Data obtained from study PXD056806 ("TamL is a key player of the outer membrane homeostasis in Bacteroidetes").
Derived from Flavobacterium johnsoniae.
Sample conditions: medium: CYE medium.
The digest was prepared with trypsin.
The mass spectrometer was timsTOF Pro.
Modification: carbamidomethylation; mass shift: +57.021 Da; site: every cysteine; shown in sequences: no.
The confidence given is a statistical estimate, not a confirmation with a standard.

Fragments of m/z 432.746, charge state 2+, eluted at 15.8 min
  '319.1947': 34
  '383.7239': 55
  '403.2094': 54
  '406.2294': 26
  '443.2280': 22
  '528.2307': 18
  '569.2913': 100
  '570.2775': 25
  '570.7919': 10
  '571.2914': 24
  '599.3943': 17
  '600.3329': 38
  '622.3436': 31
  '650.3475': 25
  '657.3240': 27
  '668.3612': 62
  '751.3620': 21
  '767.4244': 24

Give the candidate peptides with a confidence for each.
  VPVYSATK 99%

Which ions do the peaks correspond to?
y3: 319.19
y4: 406.23
y5: 569.29
y6-H2O: 650.35
y6: 668.36

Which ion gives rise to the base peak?
At m/z 569.2913: y5, corresponding to the last 5 residues (YSATK), charge 1+.